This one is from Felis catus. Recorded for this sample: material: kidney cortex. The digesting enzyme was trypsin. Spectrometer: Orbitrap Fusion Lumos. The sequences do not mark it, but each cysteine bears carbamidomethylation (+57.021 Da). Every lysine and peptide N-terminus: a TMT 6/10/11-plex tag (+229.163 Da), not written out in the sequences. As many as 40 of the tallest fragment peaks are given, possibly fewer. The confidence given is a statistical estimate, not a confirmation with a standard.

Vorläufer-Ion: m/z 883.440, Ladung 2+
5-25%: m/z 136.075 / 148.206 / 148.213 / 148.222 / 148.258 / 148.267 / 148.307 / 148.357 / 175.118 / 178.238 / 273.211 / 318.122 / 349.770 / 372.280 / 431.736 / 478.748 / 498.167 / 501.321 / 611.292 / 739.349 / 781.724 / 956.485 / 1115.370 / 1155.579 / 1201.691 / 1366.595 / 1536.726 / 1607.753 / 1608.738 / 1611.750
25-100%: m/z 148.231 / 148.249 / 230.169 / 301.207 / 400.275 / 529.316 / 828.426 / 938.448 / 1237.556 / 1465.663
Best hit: AVEPSDQAQYLCR
Conf.: near certain
Other contenders: none close
Elemental formula: C72[13C]4H121N20[15N]O25S | Matched intensity: 67% | Backbone bonds with an ion: 8 of 12 | Source protein: Heparan sulfate proteoglycan 2 (HSPG2, A0ABI8AJX6) | Residues: 1939-1951 | Neutral mass: 1764.865 Da | Termini: one end was not made by the enzyme
Peak identities: {"175.118": "y1", "611.292": "y4", "739.349": "y5", "938.448": "y7", "1237.556": "y10", "1366.595": "y11", "1465.663": "y12", "301.207": "b1", "400.275": "b2", "529.316": "b3", "828.426": "b6", "956.485": "b7", "1155.579": "b9", "318.122": "y2-NH3", "273.211": "a1", "372.280": "a2", "501.321": "a3", "136.075": "imm. Y", "230.169": "whole tag"}